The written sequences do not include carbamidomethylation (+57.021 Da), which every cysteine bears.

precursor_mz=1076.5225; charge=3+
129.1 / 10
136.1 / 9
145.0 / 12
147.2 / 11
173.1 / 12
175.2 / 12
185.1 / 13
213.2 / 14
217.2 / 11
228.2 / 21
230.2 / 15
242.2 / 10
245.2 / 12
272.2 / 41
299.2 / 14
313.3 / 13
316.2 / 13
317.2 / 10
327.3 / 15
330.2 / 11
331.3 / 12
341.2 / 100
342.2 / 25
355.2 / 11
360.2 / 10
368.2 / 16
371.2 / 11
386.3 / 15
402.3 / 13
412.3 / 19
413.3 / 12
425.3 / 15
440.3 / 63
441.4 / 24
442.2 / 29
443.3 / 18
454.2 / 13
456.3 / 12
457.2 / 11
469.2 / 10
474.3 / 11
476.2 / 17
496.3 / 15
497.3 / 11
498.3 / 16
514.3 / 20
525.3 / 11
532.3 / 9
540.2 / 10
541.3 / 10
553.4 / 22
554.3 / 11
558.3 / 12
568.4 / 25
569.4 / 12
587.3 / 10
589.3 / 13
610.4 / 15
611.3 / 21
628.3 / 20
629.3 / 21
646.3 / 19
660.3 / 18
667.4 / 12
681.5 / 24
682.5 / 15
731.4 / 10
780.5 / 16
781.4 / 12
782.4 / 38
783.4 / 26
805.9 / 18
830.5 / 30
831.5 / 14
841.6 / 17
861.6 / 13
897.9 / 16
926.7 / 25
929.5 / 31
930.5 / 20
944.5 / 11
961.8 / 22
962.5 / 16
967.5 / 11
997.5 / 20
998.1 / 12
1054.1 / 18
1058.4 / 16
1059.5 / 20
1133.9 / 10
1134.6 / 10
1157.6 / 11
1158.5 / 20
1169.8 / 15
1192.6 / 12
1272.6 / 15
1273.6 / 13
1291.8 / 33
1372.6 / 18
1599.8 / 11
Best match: TAGSSGANPFACIAAGIASLW(diox)GPAHGGANEAALK
Probability correct: 85%
Alternatives: something else, probability 15%
Molecular formula: C139H215N41O46S
Monoisotopic mass: 3226.5466 Da
Mass error: -0.3 ppm
Matched intensity: 25%
Bonds covered: 17 of 33
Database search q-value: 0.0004
Peak identities: y1-18 (129.1); a2 (145.0); y1 (147.2); b2 (173.1); b3 (230.2); y2-18 (242.2); y3-18 (313.3); y3 (331.3); y4 (402.3); b7-18 or y5-17 (514.3); b7 (532.3); b8-18 or y6-17 (628.3); b8-17 (629.3); b8 (646.3); y9 (830.5); y9 M+1 (831.5); y17^2 (841.6); y18^2 (897.9); y19^2 (926.7); y10 (967.5); y21^2 (997.5); y22^2 (1054.1); y23^2 (1133.9); y24^2 (1169.8); y13 (1192.6); y26^2 (1291.8)

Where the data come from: Sample species: Salmonella phage SPN3US. The sample was digested using trypsin. Instrument for these spectra: Orbitrap Fusion Lumos. The fragment scans are low resolution (about ±0.5 m/z).